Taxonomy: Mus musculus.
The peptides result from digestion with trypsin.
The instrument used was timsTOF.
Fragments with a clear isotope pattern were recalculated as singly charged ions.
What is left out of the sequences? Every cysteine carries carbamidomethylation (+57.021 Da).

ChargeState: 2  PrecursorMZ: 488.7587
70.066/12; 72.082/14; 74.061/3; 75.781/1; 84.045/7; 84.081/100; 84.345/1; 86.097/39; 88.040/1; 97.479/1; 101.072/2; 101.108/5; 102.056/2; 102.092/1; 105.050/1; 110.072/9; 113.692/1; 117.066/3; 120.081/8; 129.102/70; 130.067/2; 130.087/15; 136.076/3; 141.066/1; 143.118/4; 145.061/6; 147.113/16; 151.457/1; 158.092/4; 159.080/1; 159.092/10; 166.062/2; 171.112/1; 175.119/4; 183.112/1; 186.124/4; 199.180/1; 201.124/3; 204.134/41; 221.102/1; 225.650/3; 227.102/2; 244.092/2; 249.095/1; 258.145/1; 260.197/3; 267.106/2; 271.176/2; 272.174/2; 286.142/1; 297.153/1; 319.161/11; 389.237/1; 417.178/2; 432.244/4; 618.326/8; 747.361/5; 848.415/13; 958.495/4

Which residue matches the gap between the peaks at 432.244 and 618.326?
The spacing of 186.082 matches tryptophan (W), whose residue mass is 186.079.

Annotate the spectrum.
[(147.11, "y1"), (204.13, "y2"), (319.16, "y3"), (432.24, "y4"), (618.33, "y5"), (747.36, "y6"), (848.42, "y7"), (129.10, "y1-18"), (130.09, "y1-17"), (186.12, "y2-18"), (101.11, "a1"), (286.14, "int. LDG"), (417.18, "int. TEW"), (74.06, "T immonium"), (84.05, "E-18 immonium"), (84.08, "K-17 immonium"), (86.10, "L/I immonium"), (88.04, "D immonium"), (102.06, "E immonium"), (159.09, "W immonium")]

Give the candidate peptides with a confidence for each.
1. KTEWLDGK, 99%

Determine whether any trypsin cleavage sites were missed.
After K1; 1 in total.

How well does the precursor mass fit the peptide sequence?
The deviation from the calculated m/z of 488.7585 is +0.3 ppm.